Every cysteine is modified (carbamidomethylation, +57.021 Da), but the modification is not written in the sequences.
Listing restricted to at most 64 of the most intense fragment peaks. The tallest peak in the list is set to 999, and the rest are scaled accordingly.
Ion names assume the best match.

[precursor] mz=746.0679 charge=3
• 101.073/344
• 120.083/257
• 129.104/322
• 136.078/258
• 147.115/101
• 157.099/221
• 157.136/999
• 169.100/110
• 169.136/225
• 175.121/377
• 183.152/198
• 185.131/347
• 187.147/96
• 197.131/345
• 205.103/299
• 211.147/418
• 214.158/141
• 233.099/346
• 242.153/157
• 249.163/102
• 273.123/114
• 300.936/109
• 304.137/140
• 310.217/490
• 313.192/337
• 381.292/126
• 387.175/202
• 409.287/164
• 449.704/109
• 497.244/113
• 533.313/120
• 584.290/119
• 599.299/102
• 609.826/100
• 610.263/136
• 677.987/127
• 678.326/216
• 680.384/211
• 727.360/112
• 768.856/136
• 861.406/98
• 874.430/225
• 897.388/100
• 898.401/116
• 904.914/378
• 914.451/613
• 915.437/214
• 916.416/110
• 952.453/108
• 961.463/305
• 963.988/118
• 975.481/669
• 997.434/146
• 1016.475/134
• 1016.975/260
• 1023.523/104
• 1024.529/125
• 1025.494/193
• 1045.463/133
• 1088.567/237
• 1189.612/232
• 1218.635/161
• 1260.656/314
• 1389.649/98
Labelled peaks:
y_1 +K: 147.12
y_10: 1218.64
y_10²⁺: 609.83
y_15²⁺: 914.45
y_16²⁺ +V: 963.99
b_2 +VP: 197.13
b_3 +I: 310.22
b_4 +V: 409.29
y_1-H2O: 129.10
a_2: 169.14
a_4: 381.29
int(PAYYD): 610.26
imm. Q: 101.07
imm. F: 120.08
imm. Y: 136.08
ID: VPIVPAYYDGPQNVKDWFK
Probability correct: 0.90
Mods: none
Formula: C108H154N24O28
Precursor error: +20.3 ppm
Bond coverage: 5 of 18
Likely co-fragmented peptide: TMATITFQNYFR [z=2] - y_1 175.12, b_2 233.10, b_3 304.14, y_4 599.30, y_5 727.36, y_6 874.43, y_7 975.48, y_8 1088.57, y_9 1189.61, y_10 1260.66

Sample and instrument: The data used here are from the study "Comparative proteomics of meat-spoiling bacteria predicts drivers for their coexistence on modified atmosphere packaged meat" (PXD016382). Sample conditions: material: bacterial cells; medium: meat simulation medium; time: exponential growth phase. Peptides were generated by digestion with trypsin. Instrument: Q Exactive HF-X (fragmentation by HCD).